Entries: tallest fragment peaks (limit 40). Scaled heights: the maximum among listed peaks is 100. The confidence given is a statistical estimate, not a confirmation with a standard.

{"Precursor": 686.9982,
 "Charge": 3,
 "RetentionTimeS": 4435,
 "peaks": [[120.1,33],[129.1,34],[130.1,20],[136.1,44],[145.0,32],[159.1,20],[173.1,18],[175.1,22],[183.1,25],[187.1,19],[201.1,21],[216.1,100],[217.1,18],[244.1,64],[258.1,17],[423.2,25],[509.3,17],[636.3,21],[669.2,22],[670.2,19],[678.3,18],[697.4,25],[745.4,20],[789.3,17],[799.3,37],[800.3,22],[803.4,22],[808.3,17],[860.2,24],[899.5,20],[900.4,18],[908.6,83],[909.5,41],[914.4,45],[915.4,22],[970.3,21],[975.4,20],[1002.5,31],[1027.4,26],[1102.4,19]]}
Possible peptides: {"[Carbamidomethyl]-DAPIDKDGYLDYNVFTR": "fair, 75%", "D[Carbamidomethyl]APIDKDGYLDYNVFTR": "speculative, 15%"}
The site of the modification is ambiguous.
Measured neutral mass: 2057.973 Da
Interpreted peaks for the leading candidate:
Imm-F	120.1
Imm-Y	136.1
a1	145.0
b1	173.1
y1	175.1
a2	216.1
b2	244.1
y2-H2O	258.1
y3	423.2
y5	636.3
b6	697.4
y6	799.3
y6 iso1	800.3
y13++	803.4
y14++	860.2
y15-H2O++	899.5
y15++	908.6
y7	914.4
y7 iso1	915.4
y8	1027.4

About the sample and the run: The sample was taken from Exaiptasia diaphana. The protein sample was treated with trypsin for digestion. Spectra were acquired by HCD fragmentation; the instrument was Orbitrap Fusion Lumos. Fragment m/z values are accurate only to about 0.5.